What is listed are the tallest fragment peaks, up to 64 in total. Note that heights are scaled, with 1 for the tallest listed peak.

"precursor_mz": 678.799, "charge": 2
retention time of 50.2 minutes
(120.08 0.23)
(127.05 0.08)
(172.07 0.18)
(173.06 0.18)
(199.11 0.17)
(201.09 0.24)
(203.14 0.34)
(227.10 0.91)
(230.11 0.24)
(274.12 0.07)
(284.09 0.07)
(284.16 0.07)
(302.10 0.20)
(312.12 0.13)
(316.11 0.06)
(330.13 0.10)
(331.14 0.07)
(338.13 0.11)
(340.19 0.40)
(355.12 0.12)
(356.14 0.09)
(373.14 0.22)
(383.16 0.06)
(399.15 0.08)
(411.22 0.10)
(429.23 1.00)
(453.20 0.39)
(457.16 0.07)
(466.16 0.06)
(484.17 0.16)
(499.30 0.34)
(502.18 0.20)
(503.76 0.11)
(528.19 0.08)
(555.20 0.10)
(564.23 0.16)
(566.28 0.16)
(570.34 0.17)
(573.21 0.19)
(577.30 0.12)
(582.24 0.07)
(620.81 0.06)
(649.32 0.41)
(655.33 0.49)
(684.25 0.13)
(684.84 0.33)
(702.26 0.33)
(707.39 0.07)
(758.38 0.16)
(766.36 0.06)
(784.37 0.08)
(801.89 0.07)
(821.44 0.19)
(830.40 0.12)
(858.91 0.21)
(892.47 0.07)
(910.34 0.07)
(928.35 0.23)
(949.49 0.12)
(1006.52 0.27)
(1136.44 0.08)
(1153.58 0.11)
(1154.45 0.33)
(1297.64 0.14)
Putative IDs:
* GDEAEAEPEPELA (fairly confident)
Theoretical neutral mass: 1355.5729 Da
Explained intensity: 51%
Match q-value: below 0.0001
Protein match: Endoplasmic reticulum protein SC65 (P3H4, Q92791)
Protein positions: 425-437
Fragment matches: b2 173.06, y2 203.14, b3-H2O 284.09, b3 302.10, internal-EAE-H2O 312.12, internal-DEA 316.11, internal-EAE 330.13, internal-EPE-H2O 338.13, internal-PEL 340.19, b4-H2O 355.12, internal-EPE 356.14, b4 373.14, y4-H2O 411.22, y4 429.23, internal-EPEP 453.20, b5-H2O 484.17, b5 502.18, b6-H2O 555.20, internal-PEPEL 566.28, b6 573.21, y6 655.33, b7-H2O 684.25, b7 702.26, y7-H2O 766.36, y7 784.37, b9-H2O 910.34, b9 928.35, b11-H2O 1136.44, b11 1154.45

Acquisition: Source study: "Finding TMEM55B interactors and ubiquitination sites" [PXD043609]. Taxon: Homo sapiens. Enzyme used for proteolysis: trypsin. Precursors were fragmented using HCD; instrument: Orbitrap Fusion Lumos.